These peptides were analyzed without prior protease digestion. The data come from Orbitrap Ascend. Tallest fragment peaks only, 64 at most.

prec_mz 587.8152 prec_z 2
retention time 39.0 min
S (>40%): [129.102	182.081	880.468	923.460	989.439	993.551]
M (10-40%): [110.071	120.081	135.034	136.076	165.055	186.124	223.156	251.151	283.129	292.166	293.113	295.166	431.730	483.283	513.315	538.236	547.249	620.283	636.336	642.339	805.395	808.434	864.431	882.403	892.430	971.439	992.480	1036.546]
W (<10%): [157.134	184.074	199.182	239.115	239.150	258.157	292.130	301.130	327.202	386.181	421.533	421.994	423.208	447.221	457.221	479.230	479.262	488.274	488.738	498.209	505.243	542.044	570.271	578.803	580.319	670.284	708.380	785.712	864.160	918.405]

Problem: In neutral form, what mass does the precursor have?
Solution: In daltons, 1173.616, from (m/z − 1.00728) × 2.

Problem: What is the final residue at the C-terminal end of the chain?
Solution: Y, tyrosine.

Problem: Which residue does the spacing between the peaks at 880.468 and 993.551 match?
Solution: The distance between the peaks is 113.083, which fits the residue mass of leucine or isoleucine (L/I), 113.084.

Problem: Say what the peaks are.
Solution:
  110.071 imm(H)
  136.076 imm(Y)
  182.081 y1
  186.124 b2
  295.166 y2
  431.730 b9-H2O(2+)
  488.274 b10-H2O(2+)
  580.319 b6
  708.380 b7
  880.468 b9
  993.551 b10

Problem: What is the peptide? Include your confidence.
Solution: GKSGHIQTALY
Confidence: 0.95
Competing matches: n/a
Apparently also in the isolation window: YKMDPTKQY, charge 2, m/z 587.28; its peaks: b2 292.166, b3 423.208, b4 538.236, y5 636.336, b7 864.431, y7 882.403